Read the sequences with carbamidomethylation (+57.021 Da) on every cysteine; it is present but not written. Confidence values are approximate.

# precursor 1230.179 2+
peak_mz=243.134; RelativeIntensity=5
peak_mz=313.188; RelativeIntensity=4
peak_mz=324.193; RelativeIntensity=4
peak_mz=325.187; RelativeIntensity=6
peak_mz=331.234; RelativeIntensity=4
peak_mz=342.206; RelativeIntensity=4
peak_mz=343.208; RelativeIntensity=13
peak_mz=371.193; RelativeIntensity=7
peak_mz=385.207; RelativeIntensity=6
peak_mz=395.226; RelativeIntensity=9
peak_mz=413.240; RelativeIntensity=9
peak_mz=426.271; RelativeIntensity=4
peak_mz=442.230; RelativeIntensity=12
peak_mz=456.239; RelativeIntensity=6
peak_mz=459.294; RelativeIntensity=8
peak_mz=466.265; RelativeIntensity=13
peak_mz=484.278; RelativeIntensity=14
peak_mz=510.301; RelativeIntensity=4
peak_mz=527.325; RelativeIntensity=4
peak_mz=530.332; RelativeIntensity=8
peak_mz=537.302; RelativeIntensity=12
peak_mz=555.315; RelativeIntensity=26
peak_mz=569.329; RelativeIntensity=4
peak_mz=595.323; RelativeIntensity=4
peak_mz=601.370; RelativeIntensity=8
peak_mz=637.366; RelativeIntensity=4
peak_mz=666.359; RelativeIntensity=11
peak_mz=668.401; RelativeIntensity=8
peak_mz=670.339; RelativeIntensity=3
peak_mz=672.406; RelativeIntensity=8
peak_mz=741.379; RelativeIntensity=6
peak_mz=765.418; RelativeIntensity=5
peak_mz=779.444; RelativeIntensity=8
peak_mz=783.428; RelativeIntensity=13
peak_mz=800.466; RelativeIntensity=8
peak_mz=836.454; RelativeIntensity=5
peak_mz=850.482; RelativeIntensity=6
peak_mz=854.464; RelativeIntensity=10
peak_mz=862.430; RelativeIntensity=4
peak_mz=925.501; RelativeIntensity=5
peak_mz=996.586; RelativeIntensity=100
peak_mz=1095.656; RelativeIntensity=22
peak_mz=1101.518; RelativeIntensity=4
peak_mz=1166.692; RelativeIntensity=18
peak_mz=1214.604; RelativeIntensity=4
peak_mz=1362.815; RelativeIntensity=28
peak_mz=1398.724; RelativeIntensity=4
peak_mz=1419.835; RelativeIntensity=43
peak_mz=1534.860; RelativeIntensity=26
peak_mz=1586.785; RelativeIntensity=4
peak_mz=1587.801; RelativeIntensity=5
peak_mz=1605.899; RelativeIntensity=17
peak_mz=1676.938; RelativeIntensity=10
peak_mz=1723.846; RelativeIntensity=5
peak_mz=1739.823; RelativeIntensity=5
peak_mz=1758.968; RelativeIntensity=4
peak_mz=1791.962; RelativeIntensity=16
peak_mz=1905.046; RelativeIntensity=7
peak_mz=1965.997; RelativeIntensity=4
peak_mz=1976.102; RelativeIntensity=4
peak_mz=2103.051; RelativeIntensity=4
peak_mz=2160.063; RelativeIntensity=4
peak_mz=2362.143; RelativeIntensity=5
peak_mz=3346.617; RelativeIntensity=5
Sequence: EIVAAALDAADGPVAVPVQAAAGALAK
Match confidence: secure, 99%
Also possible: nothing close
Mods: none
Molecular formula: C109H183N29O35
Calculated monoisotopic mass: 2458.3431 Da
Backbone bonds with an ion: 20 of 26
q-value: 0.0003
Protein match: Soluble hydrogenase 42 kDa subunit (SRIMR7_19485, A0ABY3Z7C0)
Protein positions: 304-330
Residues the ladder does not order: E1-I2, P13-V14, P17-V18, G23-A24, L25-K27
What each peak is: 331.234 y3 +LAK | 459.294 y5 +GA | 530.332 y6 +A | 601.370 y7 +A | 672.406 y8 +A | 800.466 y9 +Q | 996.586 y11 +PV | 1095.656 y12 +V | 1166.692 y13 +A | 1362.815 y15 +PV | 1419.835 y16 +G | 1534.860 y17 +D | 1605.899 y18 +A | 1676.938 y19 +A | 1791.962 y20 +D | 1905.046 y21 +L | 1976.102 y22 +A | 243.134 b2 +EI | 342.206 b3 +V | 413.240 b4 +A | 484.278 b5 +A | 555.315 b6 +A | 668.401 b7 +L | 783.428 b8 +D | 854.464 b9 +A | 925.501 b10 +A | 324.193 b3-H2O | 395.226 b4-H2O | 466.265 b5-H2O | 537.302 b6-H2O | 765.418 b8-H2O | 836.454 b9-H2O | 313.188 internal-VAAA | 325.187 internal-PVQ | 371.193 internal-AALD

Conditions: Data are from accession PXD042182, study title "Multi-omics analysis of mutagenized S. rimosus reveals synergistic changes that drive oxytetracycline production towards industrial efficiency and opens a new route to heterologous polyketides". The origin of the sample is Streptomyces rimosus subsp. rimosus. Sample conditions: material: cells. The protease here was trypsin. The instrument in this experiment was Q Exactive HF. Processing: isotope clusters collapsed and converted to charge 1; other peaks left as measured.